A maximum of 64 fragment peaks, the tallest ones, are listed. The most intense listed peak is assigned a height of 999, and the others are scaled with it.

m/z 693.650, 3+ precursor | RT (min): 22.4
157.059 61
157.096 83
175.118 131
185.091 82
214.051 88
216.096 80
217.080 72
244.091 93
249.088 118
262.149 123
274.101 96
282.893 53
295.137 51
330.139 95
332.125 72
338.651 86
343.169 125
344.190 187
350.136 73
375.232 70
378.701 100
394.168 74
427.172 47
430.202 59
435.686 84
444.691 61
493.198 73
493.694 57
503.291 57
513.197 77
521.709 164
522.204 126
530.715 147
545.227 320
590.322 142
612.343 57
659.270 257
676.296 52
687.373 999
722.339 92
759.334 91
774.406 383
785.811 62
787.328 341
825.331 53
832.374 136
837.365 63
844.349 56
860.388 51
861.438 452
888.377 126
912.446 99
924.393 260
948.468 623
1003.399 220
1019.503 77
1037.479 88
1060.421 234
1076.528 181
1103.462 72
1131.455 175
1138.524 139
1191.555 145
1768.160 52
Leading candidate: RGESDNQTDGASSSPSQLSR
Posterior probability: 99%
Molecular formula: C79H131N29O37
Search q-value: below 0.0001
Source protein: Trichohyalin-like (LOC115581325, A0A671U6P6)
Protein positions: 1709-1728
Organism: Sparus aurata
Neutral mass: 2077.928 Da
Order taken from the database: R1-E3
What each peak is: 157.096 is internal SP-28; 175.118 is y1; 185.091 is internal SP; 216.096 is internal SQ; 217.080 is internal ES; 244.091 is internal DGA; 262.149 is y2; 274.101 is internal GES; 330.139 is b6^2+; 343.169 is b3; 344.190 is y6^2+; 375.232 is y3; 378.701 is y7-18^2+; 394.168 is b7^2+; 430.202 is b4; 435.686 is b8-18^2+; 444.691 is b8^2+; 493.198 is b9-18^2+; 493.694 is b9-17^2+; 503.291 is y4; 521.709 is b10-18^2+; 522.204 is b10-17^2+; 530.715 is b10^2+; 545.227 is b5; 590.322 is y5; 659.270 is b6; 687.373 is y6; 759.334 is y15-17^2+; 774.406 is y7; 787.328 is b7; 861.438 is y8; 888.377 is b8; 924.393 is y18-18^2+; 948.468 is y9; 1003.399 is b9; 1019.503 is y10; 1060.421 is b10; 1076.528 is y11; 1103.462 is a11; 1131.455 is b11; 1191.555 is y12

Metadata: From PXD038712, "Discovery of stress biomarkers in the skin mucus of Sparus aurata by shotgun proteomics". The sample material stems from Sparus aurata. Recorded for this sample: material: skin mucus; treatment: hypoxia. Proteins were cut into peptides with trypsin. MS/MS acquired on Q Exactive.